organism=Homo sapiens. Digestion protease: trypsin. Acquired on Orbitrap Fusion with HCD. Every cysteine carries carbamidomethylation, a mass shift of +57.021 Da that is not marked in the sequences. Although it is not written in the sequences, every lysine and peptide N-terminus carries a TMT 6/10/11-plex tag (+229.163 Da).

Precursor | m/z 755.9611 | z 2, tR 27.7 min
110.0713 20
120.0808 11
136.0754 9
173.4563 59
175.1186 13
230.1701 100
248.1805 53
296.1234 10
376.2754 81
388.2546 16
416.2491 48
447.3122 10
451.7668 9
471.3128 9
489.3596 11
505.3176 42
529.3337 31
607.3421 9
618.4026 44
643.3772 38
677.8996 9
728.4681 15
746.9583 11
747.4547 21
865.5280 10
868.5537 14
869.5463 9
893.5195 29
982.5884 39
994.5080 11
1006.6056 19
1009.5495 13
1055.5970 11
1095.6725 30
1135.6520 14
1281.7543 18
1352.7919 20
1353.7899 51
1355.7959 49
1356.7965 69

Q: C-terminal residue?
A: K = lysine.

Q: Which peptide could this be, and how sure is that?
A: WINLHLEK [very strong, 99%]

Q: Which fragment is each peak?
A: 376.28 is y1, 505.32 is y2, 618.40 is y3, 868.55 is y5, 982.59 is y6, 1095.67 is y7, 416.25 is b1, 529.33 is b2, 643.38 is b3, 893.52 is b5, 1006.61 is b6, 1135.65 is b7, 388.25 is a1, 865.53 is a5, 746.96 is p-H2O++, 747.45 is p-NH3++, 110.07 is immonium H, 230.17 is whole tag

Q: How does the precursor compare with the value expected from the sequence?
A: Computed m/z 755.9609, giving +0.2 ppm error.

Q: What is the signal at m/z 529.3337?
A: m/z 529.3337, ion b2, the first 2 residues (WI), charge 1+.

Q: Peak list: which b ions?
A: b1, b2, b3, b5, b6 and b7.

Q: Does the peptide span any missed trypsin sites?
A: No, none.